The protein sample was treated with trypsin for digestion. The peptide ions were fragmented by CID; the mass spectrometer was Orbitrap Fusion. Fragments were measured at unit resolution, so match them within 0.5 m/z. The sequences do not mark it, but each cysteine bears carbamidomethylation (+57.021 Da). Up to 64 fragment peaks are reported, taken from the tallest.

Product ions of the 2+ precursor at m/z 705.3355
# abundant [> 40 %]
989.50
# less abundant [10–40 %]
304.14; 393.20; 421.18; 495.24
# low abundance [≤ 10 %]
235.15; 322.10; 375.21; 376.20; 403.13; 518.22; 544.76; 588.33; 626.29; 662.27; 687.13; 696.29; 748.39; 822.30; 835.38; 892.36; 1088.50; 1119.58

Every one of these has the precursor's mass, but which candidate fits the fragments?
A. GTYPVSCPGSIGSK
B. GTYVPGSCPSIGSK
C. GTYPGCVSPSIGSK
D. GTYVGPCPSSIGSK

B, that is, GTYVPGSCPSIGSK. Match counts for b and y ions: 8 for A, 15 for B, 7 for C and 9 for D.

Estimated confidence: confident, 99%
Marked peaks: 588.33 is y6, 748.39 is y7, 989.50 is y10, 495.24 is y10++, 544.76 is y11++, 322.10 is b3, 421.18 is b4, 518.22 is b5, 662.27 is b7, 822.30 is b8, 1119.58 is b11, 304.14 is b3-H2O, 403.13 is b4-H2O, 393.20 is a4, 696.29 is parent-H2O++